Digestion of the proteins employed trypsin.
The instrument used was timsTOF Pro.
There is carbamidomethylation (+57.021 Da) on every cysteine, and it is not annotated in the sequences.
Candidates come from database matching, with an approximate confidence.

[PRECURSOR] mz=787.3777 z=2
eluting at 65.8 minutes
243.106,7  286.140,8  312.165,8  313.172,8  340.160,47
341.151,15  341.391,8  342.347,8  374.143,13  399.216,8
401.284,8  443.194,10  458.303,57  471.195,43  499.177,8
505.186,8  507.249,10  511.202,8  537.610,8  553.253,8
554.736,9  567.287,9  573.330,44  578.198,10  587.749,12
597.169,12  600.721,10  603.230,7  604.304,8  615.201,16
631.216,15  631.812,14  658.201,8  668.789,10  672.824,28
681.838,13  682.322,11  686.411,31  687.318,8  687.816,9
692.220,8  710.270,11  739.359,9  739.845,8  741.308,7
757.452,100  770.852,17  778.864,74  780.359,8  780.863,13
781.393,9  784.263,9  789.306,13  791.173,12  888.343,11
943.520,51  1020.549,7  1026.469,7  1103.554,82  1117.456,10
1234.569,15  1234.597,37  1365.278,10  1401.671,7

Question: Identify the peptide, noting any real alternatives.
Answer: PNQMCWALDGLLR
Assignment confidence: almost certain, 99%
Not ruled out: none

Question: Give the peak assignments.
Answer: 243.11 (NQ internal); 312.17 (a3); 340.16 (b3); 374.14 (NQM internal); 401.28 (y3); 458.30 (y4); 471.20 (b4); 573.33 (y5); 603.23 (a5); 631.22 (b5); 672.82 (y11-H2O 2+); 681.84 (y11 2+); 686.41 (y6); 757.45 (y7); 778.86 (precursor-NH3 2+); 888.34 (b7); 943.52 (y8); 1103.55 (y9); 1234.60 (y10)